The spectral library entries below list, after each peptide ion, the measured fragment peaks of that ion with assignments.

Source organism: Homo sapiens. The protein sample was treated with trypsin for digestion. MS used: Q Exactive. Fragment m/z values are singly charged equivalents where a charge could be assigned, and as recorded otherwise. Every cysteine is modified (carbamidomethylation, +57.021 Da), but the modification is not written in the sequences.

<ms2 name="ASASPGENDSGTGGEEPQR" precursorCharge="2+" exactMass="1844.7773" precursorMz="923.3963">
<mass>129.102 131.082 138.055 155.081 159.077 167.082 175.119 212.103 226.119 228.098 230.113 272.124 284.124 299.135 317.146 355.161 398.167 400.230 513.193 529.271 567.625 589.748 607.459 633.070 637.031 638.316 645.801 715.333 715.779 724.041 744.584 752.663 756.313 777.311 779.593 791.236 794.883 807.904 811.679 813.114 823.197 827.186 834.828 861.025 870.312 873.405 888.554 912.265 930.425 941.569 964.428 973.115 1010.320 1017.461 1038.330 1127.206 1132.477 1246.533 1247.520 1432.571 1529.651 1530.614 1552.246 1640.750</mass>
<rel>44 65 71 105 231 73 189 278 58 61 51 52 195 51 55 46 87 578 180 171 51 48 54 46 56 47 71 91 86 48 82 63 213 92 61 63 73 71 58 62 54 72 58 60 116 92 83 45 285 51 52 49 42 436 64 63 113 116 85 112 999 78 47 106</rel>
<annotation>"" "a2" "" "internal-PG" "b2" "" "y1" "b3-H2O" "internal-PQ" "" "b3" "" "internal-PGE" "b4-H2O" "b4" "internal-EPQ" "internal-PGEN" "y3" "internal-PGEND" "y4" "" "" "" "" "" "" "" "y6" "" "" "" "" "y15-H2O(2+)" "" "" "" "" "" "" "" "" "" "" "" "" "y8" "" "" "y9" "" "" "" "" "y10" "" "" "y11" "y12" "" "y14" "y15" "" "" ""</annotation>
</ms2>
Confidence in the match: secure, 99%

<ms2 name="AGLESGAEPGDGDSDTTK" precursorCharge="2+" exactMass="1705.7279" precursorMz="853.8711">
<mass>107.967 126.055 129.102 147.113 169.986 175.119 186.088 198.088 201.087 216.098 242.150 243.134 246.157 246.204 257.125 258.109 276.167 299.134 325.192 327.130 343.198 349.207 354.930 371.194 455.188 473.195 496.709 551.263 559.291 589.374 611.347 644.204 655.488 656.332 694.529 716.836 723.316 725.242 727.373 738.498 743.040 743.461 758.405 766.191 772.346 773.344 774.346 781.918 784.052 793.970 797.809 808.373 836.421 838.338 866.518 895.358 992.415 994.386 1103.453 1255.590 1256.580 1352.631 1352.643 1449.693</mass>
<rel>227 56 65 74 202 165 215 84 56 97 156 76 84 60 83 95 119 118 70 129 95 60 299 75 54 64 47 176 57 245 62 44 46 179 51 47 146 63 107 77 143 119 89 120 86 86 110 88 74 63 54 67 112 94 65 57 638 66 80 55 110 89 999 819</rel>
<annotation>"" "" "y1-H2O" "y1" "" "" "" "" "" "" "b3" "" "" "" "" "" "" "" "" "" "a4" "y3" "" "b4" "" "" "y10(2+)" "y5" "" "" "" "" "" "" "" "" "y7" "" "" "" "" "" "" "" "" "" "" "" "" "" "" "" "" "y8" "" "y9" "y10" "" "y11-H2O" "" "" "" "" ""</annotation>
</ms2>
Confidence in the match: secure, 99%